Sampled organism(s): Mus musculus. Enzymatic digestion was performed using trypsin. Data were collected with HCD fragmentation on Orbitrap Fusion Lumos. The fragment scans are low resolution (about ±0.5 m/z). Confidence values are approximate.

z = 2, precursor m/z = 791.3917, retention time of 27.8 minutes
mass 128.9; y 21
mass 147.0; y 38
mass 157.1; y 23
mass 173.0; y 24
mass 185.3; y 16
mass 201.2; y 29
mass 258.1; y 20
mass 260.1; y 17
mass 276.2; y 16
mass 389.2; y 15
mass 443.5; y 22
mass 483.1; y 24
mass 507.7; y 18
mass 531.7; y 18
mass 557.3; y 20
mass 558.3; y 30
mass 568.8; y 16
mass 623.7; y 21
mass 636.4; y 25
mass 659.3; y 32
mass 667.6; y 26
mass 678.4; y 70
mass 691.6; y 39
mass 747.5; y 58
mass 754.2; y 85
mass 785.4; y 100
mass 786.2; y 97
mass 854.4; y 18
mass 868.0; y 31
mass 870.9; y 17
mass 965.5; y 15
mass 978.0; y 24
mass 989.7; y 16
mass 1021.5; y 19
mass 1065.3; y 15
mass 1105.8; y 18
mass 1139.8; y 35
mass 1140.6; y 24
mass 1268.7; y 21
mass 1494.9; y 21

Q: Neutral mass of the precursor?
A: Neutral mass = 2 × (m/z − 1.00728) = 1580.769 Da.

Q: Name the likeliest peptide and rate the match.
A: AEIETEYSRNLEK
Conf.: 99%

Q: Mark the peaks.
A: 147.0 (y1), 276.2 (y2), 389.2 (y3), 659.3 (y5), 1139.8 (y9), 1268.7 (y10), 691.6 (y11^2), 201.2 (b2), 443.5 (b4), 258.1 (y2-H2O), 1021.5 (y8-NH3), 173.0 (a2)

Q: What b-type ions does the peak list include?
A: b2 and b4.

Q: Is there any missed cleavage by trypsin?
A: Missed cleavage count: 1; located after R9.

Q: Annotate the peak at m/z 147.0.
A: mz=147.0; ion=y1; description=the last residue (K), charge 1+